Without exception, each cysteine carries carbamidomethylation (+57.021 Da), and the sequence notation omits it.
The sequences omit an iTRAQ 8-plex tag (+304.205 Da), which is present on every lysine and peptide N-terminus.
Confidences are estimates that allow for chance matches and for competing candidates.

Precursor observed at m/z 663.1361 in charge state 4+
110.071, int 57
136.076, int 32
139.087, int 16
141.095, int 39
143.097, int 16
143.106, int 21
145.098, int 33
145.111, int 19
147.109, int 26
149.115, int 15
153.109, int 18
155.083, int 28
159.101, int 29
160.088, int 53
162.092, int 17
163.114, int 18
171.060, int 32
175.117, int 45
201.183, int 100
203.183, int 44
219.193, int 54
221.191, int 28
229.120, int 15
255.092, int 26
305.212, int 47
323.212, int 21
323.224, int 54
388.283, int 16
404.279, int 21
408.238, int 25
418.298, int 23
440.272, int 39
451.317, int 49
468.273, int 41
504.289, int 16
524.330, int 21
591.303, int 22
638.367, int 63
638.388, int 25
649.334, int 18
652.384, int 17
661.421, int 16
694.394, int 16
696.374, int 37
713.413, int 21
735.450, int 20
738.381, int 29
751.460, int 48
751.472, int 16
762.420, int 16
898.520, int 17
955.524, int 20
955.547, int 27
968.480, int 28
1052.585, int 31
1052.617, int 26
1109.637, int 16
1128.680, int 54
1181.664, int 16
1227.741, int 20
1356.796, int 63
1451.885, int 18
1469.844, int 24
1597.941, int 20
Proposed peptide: YIDKVEIAGPGFINVHLR
Confidence: high, 99%
Calculated mass: 2648.5264 Da | Error: -4.2 ppm | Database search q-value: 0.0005 | Protein match: Arginine--tRNA ligase, cytoplasmic (Rars1, Q9D0I9) | Species: Mus musculus
Ion assignments:
110.071, int 57 <immonium H>
136.076, int 32 <immonium Y>
139.087, int 16 <?>
141.095, int 39 <?>
143.097, int 16 <?>
143.106, int 21 <?>
145.098, int 33 <?>
145.111, int 19 <?>
147.109, int 26 <?>
149.115, int 15 <?>
153.109, int 18 <?>
155.083, int 28 <?>
159.101, int 29 <?>
160.088, int 53 <?>
162.092, int 17 <?>
163.114, int 18 <?>
171.060, int 32 <?>
175.117, int 45 <y1>
201.183, int 100 <?>
203.183, int 44 <?>
219.193, int 54 <?>
221.191, int 28 <?>
229.120, int 15 <?>
255.092, int 26 <?>
305.212, int 47 <intact tag>
323.212, int 21 <?>
323.224, int 54 <?>
388.283, int 16 <?>
404.279, int 21 <?>
408.238, int 25 <y3-NH3>
418.298, int 23 <?>
440.272, int 39 <a1>
451.317, int 49 <?>
468.273, int 41 <b1>
504.289, int 16 <?>
524.330, int 21 <y4>
591.303, int 22 <?>
638.367, int 63 <y5>
638.388, int 25 <?>
649.334, int 18 <?>
652.384, int 17 <?>
661.421, int 16 <?>
694.394, int 16 <?>
696.374, int 37 <b3>
713.413, int 21 <?>
735.450, int 20 <b7++>
738.381, int 29 <?>
751.460, int 48 <y6>
751.472, int 16 <?>
762.420, int 16 <?>
898.520, int 17 <y7>
955.524, int 20 <?>
955.547, int 27 <y8>
968.480, int 28 <?>
1052.585, int 31 <y9>
1052.617, int 26 <?>
1109.637, int 16 <y10>
1128.680, int 54 <b4>
1181.664, int 16 <b16++>
1227.741, int 20 <b5>
1356.796, int 63 <b6>
1451.885, int 18 <b7-H2O>
1469.844, int 24 <b7>
1597.941, int 20 <b9>

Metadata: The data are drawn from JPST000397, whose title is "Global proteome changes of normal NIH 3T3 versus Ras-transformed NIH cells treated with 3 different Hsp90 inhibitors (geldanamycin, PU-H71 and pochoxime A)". The sample was prepared from Mus musculus. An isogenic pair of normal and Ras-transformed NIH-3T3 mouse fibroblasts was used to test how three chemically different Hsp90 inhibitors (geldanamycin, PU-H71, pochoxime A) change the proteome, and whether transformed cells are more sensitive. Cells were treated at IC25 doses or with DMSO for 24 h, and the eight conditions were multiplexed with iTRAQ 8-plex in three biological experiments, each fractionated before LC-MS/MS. The sample: material: cultured fibroblast cells; time: 24 h treatment; medium: DMEM with 10% fetal bovine serum; mixed in run: normal NIH-3T3 and Ras-transformed NIH-3T3 cells treated with vehicle (DMSO), geldanamycin, PU-H71 or pochoxime A. Proteolytic enzyme: trypsin. The instrument in this experiment was TripleTOF 5600.